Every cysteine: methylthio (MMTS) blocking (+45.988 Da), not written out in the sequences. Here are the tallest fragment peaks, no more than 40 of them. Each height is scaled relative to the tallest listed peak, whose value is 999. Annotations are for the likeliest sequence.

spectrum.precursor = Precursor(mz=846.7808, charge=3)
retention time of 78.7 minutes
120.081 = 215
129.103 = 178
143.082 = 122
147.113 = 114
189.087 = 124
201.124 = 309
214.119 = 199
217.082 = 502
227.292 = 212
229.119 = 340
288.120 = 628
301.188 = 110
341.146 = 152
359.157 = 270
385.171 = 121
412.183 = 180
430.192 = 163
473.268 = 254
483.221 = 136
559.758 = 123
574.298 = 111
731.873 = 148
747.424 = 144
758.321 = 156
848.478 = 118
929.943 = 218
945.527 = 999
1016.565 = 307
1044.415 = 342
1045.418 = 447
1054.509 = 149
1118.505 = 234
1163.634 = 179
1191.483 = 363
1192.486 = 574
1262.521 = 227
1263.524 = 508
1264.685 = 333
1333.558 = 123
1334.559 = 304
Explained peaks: y1 at 147.11; y7 at 747.42; y8 at 848.48; y9 at 945.53; y9^2 at 473.27; y10 at 1016.57; y11 at 1163.63; y12 at 1264.69; b2 at 229.12; y1-H2O at 129.10; a2 at 201.12; ETG internal at 288.12; imm(F) at 120.08
Assignment: VETGM[Oxidation]IKPGM[Oxidation]VVTFAPTGLTTEVK
Reliability: 90%
Other candidates: none
PTMs: oxidation on M5 and oxidation on M10
Molecular formula: C112H188N26O36S2
Order not fixed by the main ion series: V1-E2, T3-V12, G18-V23

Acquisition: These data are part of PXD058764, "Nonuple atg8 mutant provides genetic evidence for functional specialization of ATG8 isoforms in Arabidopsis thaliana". The biological material was derived from Arabidopsis thaliana. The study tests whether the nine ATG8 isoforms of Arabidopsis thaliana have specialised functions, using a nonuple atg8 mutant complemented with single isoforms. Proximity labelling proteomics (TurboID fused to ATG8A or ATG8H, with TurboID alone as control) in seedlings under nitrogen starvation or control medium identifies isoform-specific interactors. The sample: strain: Col-0; material: seedlings, 7-day-old; extract: streptavidin pull-down of biotinylated proteins, on-bead trypsin digest. The proteins were cleaved with trypsin. Data were collected with HCD fragmentation on Orbitrap Exploris 480.